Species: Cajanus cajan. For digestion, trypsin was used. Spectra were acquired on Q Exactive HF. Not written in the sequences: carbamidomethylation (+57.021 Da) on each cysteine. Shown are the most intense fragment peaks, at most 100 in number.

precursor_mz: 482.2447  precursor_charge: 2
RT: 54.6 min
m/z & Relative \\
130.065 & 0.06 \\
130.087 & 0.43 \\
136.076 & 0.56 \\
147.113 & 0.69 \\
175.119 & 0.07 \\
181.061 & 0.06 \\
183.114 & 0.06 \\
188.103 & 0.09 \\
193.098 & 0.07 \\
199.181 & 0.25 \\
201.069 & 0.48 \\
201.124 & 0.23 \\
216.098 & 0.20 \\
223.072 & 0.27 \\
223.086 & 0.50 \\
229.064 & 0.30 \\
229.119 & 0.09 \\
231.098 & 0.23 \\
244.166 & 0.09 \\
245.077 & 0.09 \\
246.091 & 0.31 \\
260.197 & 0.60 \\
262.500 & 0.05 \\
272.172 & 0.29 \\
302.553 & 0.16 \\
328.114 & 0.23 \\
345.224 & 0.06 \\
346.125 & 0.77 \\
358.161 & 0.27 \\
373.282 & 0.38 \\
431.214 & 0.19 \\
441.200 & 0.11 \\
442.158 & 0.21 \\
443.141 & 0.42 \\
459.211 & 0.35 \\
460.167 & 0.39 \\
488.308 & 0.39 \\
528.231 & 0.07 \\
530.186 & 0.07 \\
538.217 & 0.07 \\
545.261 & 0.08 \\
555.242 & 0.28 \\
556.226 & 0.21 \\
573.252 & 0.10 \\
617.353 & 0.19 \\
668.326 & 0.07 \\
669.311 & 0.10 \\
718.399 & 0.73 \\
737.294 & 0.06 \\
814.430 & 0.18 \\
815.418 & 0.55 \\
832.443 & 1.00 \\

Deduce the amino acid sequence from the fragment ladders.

The 2+ precursor at m/z 482.2447 corresponds to a neutral mass of 962.475 Da.

For the y series, read from the C-terminus and start from water plus a proton (19.018):
y1 147.113: +128.095 = K
y2 260.197: +113.084 = L/I
y3 373.282: +113.085 = L/I
y4 488.308: +115.026 = D
y5 617.353: +129.045 = E
y6 718.399: +101.046 = T
y7 832.443: +114.044 = N
Subtract the last y ion from the whole peptide (MH+): 131.04 = M

Result: MNTEDLLK, 962.474 Da (calculated). The masses do not tell L from I, so that choice is not read from the ladders.

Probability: 0.99
Marked peaks: 147.113 (y1), 260.197 (y2), 373.282 (y3), 488.308 (y4), 617.353 (y5), 718.399 (y6), 832.443 (y7), 246.091 (b2), 130.087 (y1-NH3), 814.430 (y7-H2O), 815.418 (y7-NH3), 229.064 (b2-NH3), 188.103 (internal-NT-CO), 201.124 (internal-DL-CO), 216.098 (internal-NT), 229.119 (internal-DL), 231.098 (internal-TE), 245.077 (internal-ED), 328.114 (internal-TED-H2O), 346.125 (internal-TED), 358.161 (internal-EDL), 459.211 (internal-TEDL), 460.167 (internal-NTED)